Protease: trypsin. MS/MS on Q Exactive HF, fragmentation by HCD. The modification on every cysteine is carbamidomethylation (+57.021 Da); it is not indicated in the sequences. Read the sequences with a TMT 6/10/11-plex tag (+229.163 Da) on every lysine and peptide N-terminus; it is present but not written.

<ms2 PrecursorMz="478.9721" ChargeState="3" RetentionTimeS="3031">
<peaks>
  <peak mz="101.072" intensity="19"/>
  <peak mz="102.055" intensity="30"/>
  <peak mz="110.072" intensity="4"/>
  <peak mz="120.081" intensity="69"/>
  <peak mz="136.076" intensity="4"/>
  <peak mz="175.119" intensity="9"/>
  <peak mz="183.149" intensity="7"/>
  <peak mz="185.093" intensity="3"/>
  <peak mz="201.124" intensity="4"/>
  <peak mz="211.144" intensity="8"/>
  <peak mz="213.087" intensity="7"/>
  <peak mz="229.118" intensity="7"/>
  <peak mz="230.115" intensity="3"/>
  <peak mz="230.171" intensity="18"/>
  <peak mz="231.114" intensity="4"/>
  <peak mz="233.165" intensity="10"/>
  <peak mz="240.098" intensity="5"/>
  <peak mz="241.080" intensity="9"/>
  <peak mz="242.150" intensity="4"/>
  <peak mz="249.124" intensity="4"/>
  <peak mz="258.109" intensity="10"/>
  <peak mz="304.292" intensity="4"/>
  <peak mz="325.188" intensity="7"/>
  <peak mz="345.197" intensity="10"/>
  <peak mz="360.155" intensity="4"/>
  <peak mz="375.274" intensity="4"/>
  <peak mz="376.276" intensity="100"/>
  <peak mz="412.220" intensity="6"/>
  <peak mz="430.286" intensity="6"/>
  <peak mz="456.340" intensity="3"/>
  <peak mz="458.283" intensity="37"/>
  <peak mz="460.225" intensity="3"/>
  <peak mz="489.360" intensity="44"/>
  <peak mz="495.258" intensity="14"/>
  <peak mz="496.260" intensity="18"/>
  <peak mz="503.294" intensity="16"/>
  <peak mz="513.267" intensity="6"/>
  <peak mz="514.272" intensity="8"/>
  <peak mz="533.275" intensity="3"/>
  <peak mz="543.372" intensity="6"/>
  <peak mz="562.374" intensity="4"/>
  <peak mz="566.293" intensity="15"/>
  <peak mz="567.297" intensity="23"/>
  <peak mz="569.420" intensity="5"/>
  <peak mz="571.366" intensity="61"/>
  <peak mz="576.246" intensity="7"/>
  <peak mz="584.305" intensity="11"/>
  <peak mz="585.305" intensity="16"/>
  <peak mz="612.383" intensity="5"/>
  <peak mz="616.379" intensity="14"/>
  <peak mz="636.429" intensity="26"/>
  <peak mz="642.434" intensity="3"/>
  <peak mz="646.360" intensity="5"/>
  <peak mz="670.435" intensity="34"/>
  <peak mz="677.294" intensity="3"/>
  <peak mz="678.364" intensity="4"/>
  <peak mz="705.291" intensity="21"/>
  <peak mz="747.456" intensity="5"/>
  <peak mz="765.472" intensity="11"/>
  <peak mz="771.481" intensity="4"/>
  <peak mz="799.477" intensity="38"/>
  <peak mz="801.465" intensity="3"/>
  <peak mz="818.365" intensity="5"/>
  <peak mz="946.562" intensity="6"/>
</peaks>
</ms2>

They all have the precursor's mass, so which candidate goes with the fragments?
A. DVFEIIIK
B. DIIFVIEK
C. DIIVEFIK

Answer: C
b and y ions matched: 4 for A, 4 for B and 9 for C.

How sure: 0.99
Fragment matches: {"102.055": "immonium E", "120.081": "immonium F", "201.124": "int VE-CO", "229.118": "int VE", "230.171": "whole tag", "345.197": "b1", "376.276": "y1", "430.286": "a2", "458.283": "b2", "489.360": "y2", "543.372": "a3", "571.366": "b3", "636.429": "y3", "670.435": "b4", "747.456": "y4-H2O", "765.472": "y4", "771.481": "a5", "799.477": "b5"}